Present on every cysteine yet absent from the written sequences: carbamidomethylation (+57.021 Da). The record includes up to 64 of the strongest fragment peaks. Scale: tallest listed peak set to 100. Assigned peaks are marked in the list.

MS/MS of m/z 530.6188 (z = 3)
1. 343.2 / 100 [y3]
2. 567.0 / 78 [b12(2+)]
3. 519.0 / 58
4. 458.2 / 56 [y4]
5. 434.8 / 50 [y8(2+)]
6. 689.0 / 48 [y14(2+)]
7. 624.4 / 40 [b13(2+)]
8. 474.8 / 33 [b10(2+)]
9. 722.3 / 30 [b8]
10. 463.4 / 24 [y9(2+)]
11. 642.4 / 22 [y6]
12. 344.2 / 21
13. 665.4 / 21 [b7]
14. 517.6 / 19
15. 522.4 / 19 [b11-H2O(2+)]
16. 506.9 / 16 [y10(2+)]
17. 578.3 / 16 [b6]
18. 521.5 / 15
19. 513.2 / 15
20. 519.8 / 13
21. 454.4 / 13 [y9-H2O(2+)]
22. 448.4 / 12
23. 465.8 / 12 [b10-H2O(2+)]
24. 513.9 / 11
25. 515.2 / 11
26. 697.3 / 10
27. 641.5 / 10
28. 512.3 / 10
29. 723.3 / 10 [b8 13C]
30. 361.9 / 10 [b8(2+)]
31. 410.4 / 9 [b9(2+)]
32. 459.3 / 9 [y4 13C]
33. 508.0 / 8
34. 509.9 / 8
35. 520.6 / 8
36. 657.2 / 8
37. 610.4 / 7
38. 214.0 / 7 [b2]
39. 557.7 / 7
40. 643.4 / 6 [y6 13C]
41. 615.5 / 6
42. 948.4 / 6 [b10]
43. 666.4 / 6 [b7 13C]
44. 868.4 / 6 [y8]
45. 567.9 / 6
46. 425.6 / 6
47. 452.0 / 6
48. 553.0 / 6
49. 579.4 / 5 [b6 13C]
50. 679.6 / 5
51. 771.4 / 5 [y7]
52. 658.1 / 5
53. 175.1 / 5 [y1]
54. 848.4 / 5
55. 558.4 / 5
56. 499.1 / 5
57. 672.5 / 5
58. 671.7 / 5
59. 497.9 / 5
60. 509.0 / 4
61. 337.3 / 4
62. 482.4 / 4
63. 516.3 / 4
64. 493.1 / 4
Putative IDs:
1. GRPGPLSGPELADPAR (prob. 0.99)
Theoretical neutral mass: 1588.8322 Da | Precursor error: +1.5 ppm | Intensity explained: 66% | Bonds covered: 9 of 15 | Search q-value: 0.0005 | Order not fixed by the main ion series: G1-R2, P3-L6, L11-A12, P14-A15

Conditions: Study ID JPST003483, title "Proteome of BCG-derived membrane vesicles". The sample is from Mycobacterium tuberculosis variant bovis BCG. The sample: strain: BCG; material: membrane vesicles; extract: SDS-PAGE in-gel tryptic digest. Cleavage enzyme: trypsin. The experiment used LTQ Orbitrap Velos Pro as its mass spectrometer. Fragment m/z values are accurate only to about 0.5.